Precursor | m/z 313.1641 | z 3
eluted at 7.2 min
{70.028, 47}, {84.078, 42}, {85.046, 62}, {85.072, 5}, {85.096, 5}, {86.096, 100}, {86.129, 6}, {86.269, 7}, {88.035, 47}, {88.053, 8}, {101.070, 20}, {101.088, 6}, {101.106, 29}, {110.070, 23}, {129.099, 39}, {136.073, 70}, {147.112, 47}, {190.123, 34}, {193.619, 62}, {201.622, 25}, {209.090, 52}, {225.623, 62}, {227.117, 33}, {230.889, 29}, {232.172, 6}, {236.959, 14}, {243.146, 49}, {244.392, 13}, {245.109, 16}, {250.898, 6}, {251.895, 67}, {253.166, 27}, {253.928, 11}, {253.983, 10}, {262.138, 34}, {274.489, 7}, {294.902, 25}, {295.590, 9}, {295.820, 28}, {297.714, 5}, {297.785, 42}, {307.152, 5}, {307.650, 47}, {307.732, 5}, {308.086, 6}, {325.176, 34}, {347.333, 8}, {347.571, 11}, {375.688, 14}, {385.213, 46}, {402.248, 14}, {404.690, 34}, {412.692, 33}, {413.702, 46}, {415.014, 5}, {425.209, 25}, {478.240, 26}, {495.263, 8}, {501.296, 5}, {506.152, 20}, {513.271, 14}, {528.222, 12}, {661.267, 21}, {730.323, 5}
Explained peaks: 147.112 = y(1); 262.138 = y(2); 425.209 = y(3); 412.692 = y(6)^2; 385.213 = b(3); 513.271 = b(4); 129.099 = y(1)-H2O; 245.109 = y(2)-NH3; 253.166 = b(2)-NH3; 495.263 = b(4)-H2O; 307.152 = precursor-H2O^3; 84.078 = imm. K-NH3; 86.096 = imm. L/I; 101.070 = imm. Q; 101.106 = imm. K; 136.073 = imm. Y
Ranking:
* LRDQYDK - confident
Modifications: none
Chemical formula: C40H64N12O14
Precursor error: +4.2 ppm
Explained intensity: 33%
Backbone bonds with an ion: 5 of 6
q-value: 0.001
From protein: Malate dehydrogenase (mdhA, I3R8Y0)
Residues: 296-302
Measured neutral mass: 936.470 Da

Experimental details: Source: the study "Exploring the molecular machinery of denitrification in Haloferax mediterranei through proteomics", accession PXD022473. The biological material was derived from Haloferax mediterranei ATCC 33500. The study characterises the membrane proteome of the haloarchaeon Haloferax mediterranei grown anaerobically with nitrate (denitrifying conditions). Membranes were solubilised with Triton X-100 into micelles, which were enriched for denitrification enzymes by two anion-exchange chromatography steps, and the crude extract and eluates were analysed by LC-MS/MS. Recorded for this sample: strain: R-4 (ATCC 33500); material: membrane fraction (detergent micelles); genotype: wild type; treatment: anaerobic with 50 mM nitrate (denitrifying); time: 6 days anaerobic incubation; medium: 20% salt water with 0.5% yeast extract; extract: Triton X-100 solubilised membrane proteins; method: reversed-phase peptide LC, positive ESI QTOF, Auto MS/MS. Protease for the digest: trypsin. Fragmentation method: CID.